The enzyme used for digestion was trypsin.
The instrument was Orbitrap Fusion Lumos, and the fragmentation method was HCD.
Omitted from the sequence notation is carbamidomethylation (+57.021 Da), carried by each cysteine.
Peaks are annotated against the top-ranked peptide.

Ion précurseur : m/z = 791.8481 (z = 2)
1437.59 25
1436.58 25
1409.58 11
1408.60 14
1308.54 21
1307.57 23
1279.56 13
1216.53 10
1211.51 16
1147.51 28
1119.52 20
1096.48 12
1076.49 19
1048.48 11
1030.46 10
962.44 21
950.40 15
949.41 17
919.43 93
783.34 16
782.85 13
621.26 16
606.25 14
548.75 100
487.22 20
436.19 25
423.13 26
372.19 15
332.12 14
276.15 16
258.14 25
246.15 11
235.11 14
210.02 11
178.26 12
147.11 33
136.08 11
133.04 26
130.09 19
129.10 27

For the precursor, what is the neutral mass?
1581.682 Da, where the mass equals 2 times (m/z − 1.00728).

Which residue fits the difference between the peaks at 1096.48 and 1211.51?
A difference of 115.03 is observed; it matches aspartate (D), residue mass 115.03.

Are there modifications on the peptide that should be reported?
Yes: cyclisation to pyroglutamate on the N-terminus.

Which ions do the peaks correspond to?
147.11: y1 +K, 276.15: y2 +E, 436.19: y3 +C, 621.26: y5 +NA, 949.41: y8 +GRD, 1096.48: y9 +F, 548.75: y9^2, 1211.51: y10 +D, 606.25: y10^2, 372.19: b3 +(pyro)-QFL, 487.22: b4 +D, 962.44: b8, 1076.49: b9 +N, 1147.51: b10 +A, 1307.57: b11 +C, 1436.58: b12 +E, 129.10: y1-18, 130.09: y1-17, 258.14: y2-18, 1048.48: a9, 1119.52: a10, 1279.56: a11, 1408.60: a12, 782.85: precursor-18^2, 783.34: precursor-17^2, 133.04: Imm-C(cam), 1437.59: b12 13C

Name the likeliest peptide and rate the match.
(pyro)-QFLDFGRDNACEK
Chance of being right: 0.99

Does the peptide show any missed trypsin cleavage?
Cleavage was missed after R7, for a total of 1.

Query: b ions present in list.
b3, b4, b8, b9, b10, b11 and b12.